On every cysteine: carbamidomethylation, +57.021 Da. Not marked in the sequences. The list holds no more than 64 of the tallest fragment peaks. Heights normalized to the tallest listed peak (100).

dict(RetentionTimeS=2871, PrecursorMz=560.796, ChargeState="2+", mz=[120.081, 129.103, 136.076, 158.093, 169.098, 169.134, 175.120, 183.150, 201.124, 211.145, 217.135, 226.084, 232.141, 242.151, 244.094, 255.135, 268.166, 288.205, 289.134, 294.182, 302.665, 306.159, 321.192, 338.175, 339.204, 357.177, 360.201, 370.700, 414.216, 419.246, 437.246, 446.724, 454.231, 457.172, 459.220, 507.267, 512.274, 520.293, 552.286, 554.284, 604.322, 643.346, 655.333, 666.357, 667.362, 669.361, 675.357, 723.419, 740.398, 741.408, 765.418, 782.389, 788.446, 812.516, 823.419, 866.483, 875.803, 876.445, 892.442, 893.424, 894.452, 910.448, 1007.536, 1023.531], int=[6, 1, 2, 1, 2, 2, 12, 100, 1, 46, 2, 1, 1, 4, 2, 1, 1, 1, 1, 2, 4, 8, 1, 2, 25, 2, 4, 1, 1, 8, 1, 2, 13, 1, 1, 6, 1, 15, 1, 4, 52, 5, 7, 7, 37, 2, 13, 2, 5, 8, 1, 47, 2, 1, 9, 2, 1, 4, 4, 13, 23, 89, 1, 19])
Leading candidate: PLQDFTLMR (0.99)
Elemental formula: C50H81N13O14S
Explained intensity: 71%
Backbone bonds with an ion: 8 of 8
Protein's organism: Homo sapiens
Measured neutral mass: 1119.577 Da
Order not shown by the fragments: none
Explained peaks: 175.120 y1 | 306.159 y2 | 419.246 y3 | 520.293 y4 | 667.362 y5 | 782.389 y6 | 910.448 y7 | 1023.531 y8 | 512.274 y8++ | 211.145 b2 | 339.204 b3 | 454.231 b4 | 158.093 y1-NH3 | 289.134 y2-NH3 | 892.442 y7-H2O | 893.424 y7-NH3 | 446.724 y7-H2O++ | 321.192 b3-H2O | 183.150 a2 | 552.286 prec-NH3++ | 242.151 int(LQ) | 244.094 int(QD) | 357.177 int(LQD) | 120.081 Imm-F

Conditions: The sample comes from Homo sapiens. Fragmentation technique: HCD.